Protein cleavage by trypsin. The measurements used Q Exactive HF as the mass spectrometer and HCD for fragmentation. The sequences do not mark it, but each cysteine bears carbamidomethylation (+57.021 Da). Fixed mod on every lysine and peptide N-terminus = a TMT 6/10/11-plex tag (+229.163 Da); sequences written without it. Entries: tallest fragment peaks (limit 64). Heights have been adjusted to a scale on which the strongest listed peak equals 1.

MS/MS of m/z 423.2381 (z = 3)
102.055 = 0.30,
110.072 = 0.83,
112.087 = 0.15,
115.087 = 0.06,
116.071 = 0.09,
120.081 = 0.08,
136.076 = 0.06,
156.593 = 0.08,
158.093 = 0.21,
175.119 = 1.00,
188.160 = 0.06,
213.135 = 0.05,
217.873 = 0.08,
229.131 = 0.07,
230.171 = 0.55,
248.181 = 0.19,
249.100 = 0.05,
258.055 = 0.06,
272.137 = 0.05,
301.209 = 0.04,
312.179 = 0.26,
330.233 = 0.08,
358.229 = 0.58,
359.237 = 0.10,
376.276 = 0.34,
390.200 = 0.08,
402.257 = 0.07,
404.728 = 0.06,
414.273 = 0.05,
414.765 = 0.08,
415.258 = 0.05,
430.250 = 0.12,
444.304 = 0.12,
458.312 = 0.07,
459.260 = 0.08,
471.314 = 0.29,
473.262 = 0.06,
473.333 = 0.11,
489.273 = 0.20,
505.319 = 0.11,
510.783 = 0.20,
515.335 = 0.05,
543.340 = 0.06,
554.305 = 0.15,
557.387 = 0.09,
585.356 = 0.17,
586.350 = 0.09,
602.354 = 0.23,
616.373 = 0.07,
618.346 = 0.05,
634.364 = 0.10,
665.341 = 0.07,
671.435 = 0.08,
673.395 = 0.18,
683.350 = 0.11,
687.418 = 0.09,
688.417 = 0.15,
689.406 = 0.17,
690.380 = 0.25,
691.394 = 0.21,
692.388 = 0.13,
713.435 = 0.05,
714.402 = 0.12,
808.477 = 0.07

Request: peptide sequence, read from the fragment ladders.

The neutral mass calculated from the precursor m/z 423.2381 and charge 3+ is 1266.692 Da.

Stepping through the y ions from the C-terminus, beginning from water plus a proton (19.018):
y1 175.119: +156.101 = R
y2 312.179: +137.060 = H
y4 554.305: +242.126 = maybe E + L/I; order not shown
y5 683.350: +129.045 = E
End of the y ladder to MH+: 584.35 = a stretch that the mass alone does not identify

b series, N-terminal residue first, counted from a proton (1.007):
b1 358.229: +357.222 = Q with the terminal +229.16
b2 471.314: +113.085 = L/I
b3 585.356: +114.042 = N
b4 714.402: +129.046 = E

Result: QLNE<242.126>HR, incomplete where a mass is shown. Read L as L or I.

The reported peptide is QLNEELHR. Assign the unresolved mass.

EL weighs 242.127, for the gap of 242.126.
Total: 1266.688 Da calculated, 1266.692 Da from the precursor.

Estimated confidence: 99%
Labelled peaks: 175.119 [y(1)], 110.072 [imm H], 358.229 [b(1)], 230.171 [tag ion], 102.055 [imm E], 471.314 [b(2)], 312.179 [y(2)], 158.093 [y(1)-NH3], 585.356 [b(3)], 554.305 [y(4)], 112.087 [imm R-NH3], 714.402 [b(4)], 683.350 [y(5)], 330.233 [a(1)], 156.593 [y(2)^2], 665.341 [y(5)-H2O], 213.135 [y(3)^2]